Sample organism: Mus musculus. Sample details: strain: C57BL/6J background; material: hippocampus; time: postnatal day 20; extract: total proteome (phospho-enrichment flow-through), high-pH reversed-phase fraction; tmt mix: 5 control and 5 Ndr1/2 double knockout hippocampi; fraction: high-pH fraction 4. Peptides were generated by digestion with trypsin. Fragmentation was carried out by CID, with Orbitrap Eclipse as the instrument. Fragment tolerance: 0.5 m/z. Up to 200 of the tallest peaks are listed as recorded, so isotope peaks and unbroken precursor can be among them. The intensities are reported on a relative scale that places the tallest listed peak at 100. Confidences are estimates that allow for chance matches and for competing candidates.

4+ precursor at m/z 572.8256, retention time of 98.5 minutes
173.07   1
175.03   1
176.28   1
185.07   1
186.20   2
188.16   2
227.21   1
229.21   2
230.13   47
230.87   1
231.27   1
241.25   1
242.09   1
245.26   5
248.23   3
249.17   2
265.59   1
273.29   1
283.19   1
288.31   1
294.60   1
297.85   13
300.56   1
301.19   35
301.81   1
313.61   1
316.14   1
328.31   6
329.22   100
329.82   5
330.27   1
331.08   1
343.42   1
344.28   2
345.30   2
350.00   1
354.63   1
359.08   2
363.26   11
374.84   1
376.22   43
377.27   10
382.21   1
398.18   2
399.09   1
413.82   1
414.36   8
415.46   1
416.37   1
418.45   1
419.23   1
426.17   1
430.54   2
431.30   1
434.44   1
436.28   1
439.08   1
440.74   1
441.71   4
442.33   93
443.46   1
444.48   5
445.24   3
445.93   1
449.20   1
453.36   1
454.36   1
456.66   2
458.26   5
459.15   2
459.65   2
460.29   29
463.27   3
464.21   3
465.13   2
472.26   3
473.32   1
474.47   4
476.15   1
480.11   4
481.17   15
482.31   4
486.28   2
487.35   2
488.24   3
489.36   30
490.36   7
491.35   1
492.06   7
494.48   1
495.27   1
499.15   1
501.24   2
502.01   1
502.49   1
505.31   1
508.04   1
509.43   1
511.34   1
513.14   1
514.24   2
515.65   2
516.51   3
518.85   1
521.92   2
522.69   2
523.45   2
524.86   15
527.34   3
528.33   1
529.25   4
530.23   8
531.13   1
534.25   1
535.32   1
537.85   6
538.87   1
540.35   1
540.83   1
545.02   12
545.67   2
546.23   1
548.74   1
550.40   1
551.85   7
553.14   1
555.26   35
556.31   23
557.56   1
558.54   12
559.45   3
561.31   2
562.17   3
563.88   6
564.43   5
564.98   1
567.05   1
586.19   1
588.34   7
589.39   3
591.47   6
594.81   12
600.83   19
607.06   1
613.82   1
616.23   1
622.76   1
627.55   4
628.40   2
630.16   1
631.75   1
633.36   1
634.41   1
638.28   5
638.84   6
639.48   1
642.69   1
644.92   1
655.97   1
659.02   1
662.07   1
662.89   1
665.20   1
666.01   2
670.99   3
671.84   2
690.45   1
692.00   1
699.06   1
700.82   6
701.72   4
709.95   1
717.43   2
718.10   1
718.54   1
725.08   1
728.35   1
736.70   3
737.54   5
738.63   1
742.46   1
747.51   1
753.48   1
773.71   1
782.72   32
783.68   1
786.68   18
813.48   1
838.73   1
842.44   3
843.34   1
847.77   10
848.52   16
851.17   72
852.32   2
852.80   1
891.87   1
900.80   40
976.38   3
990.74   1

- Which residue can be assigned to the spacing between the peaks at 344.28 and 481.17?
  Gap 136.89: histidine (H), residue mass 137.06.

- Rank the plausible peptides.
  (+229.16)-NHLMYAVREEVEVLK(+229.16) [almost certain, 99%]

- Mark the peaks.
  y(1) = 376.22, y(2) = 489.36, y(3) = 588.34, y(4) = 717.43, y(7)++ = 537.85, y(11)++ = 782.72, y(12)++ = 847.77, b(1) = 344.28, b(2) = 481.17, b(3)++ = 297.85, b(4)++ = 363.26, b(7)++ = 530.23, b(11)++ = 786.68, b(11)+++ = 524.86, b(12)++ = 851.17, b(13)++ = 900.80, b(13)+++ = 600.83, b(2)-H2O = 463.27, y(1) isotope = 377.27, b(2) isotope = 482.31, y(2) isotope = 490.36, y(3) isotope = 589.39

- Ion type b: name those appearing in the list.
  b1, b2, b3, b4, b7, b11, b12 and b13.

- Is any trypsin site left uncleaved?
  1 skipped, after R8.